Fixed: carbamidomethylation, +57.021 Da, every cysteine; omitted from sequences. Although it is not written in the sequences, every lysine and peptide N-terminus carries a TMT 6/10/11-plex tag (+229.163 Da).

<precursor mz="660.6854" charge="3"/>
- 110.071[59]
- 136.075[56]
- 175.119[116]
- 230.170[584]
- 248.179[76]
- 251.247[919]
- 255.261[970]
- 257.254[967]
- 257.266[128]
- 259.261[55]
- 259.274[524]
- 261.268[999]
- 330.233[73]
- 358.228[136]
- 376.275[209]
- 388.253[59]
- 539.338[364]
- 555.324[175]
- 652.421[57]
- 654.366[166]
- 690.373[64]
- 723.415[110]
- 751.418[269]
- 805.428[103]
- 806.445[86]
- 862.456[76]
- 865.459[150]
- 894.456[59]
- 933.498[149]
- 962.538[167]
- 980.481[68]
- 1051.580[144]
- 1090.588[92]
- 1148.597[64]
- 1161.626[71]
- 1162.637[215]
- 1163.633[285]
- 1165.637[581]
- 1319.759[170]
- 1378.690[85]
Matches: {"WRPAM[+15.9949]IDNPDYK": "99%"}
Mods: oxidation on M5
Formula: C84[13C]8H140N20[15N]2O24S
Monoisotopic mass: 1979.0341 Da
Bonds covered: 6 of 11
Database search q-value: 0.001
Fragment matches: 136.075 is Imm-Y; 230.170 is tag ion; 376.275 is y1; 388.253 is a1; 539.338 is y2; 555.324 is b2-NH3; 654.366 is y3; 723.415 is b4-NH3; 751.418 is y4; 865.459 is y5; 980.481 is y6; 1051.580 is b7-CH4SO

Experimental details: Taxon: Mytilus galloprovincialis. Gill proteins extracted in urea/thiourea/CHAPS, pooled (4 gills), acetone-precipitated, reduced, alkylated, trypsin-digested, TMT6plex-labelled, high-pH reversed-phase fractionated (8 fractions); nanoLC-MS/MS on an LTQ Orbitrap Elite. Sample details: run type: fraction series; material: gills; mixed conditions: control, solvent control (acetone) and TDCPP 10 µg/L at 7 and 28 days; extract: high pH reversed-phase peptide fraction; fraction: fraction 6. Enzyme used for proteolysis: trypsin. The instrument used was LTQ Orbitrap Elite.